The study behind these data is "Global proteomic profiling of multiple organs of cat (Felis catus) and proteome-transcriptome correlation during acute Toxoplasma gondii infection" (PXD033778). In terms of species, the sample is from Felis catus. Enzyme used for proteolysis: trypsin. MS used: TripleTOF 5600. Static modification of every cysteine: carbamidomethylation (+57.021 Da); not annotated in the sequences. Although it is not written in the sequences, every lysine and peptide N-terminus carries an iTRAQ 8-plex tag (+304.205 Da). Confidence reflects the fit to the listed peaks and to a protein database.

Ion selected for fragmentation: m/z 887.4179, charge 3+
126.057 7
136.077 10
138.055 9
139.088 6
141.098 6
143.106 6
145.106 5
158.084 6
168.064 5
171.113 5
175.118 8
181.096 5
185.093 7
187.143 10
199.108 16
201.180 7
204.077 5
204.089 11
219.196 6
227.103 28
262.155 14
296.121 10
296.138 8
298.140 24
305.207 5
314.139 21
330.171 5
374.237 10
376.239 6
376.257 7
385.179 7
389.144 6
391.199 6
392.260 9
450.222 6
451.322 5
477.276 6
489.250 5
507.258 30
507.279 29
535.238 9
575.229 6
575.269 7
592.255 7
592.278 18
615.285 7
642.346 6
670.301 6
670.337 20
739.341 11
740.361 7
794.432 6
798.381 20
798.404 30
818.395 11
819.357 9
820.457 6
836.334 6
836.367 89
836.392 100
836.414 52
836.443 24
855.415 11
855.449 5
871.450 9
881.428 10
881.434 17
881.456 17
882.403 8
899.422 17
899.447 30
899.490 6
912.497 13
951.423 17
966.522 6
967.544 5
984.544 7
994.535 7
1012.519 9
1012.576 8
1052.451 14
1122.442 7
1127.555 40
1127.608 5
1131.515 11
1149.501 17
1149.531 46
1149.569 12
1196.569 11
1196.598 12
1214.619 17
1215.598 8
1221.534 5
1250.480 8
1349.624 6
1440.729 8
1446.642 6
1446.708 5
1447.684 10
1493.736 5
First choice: SDYQTIDSPEAPTDPFGGSESR
Confidence: 99%
PTMs: only the fixed ones; Molecular formula: C106[13C]7H170N29[15N]O44; Share of listed intensity explained: 44%; Cleavages seen: 18 of 21; Taxon: Felis catus; Measured neutral mass: 2659.232 Da
Fragment annotation:
136.077,Y immonium
175.118,y(1)
262.155,y(2)
298.140,internal PEA
314.139,internal SPE
330.171,internal TID
391.199,y(3)
507.279,b(2)
535.238,y(5)
575.269,y(11)^2
592.278,y(6)
615.285,internal PTDPFG
642.346,a(3)
670.337,b(3)
739.341,y(7)
798.404,b(4)
818.395,y(8)-H2O
819.357,y(8)-NH3
836.392,y(8)
871.450,a(5)
881.428,b(5)-H2O
882.403,b(5)-NH3
899.447,b(5)
951.423,y(9)
994.535,b(6)-H2O
1012.519,b(6)
1052.451,y(10)
1127.555,b(7)
1131.515,y(11)-H2O
1149.531,y(11)
1196.569,b(8)-H2O
1349.624,y(13)
1446.642,y(14)
1493.736,b(11)-H2O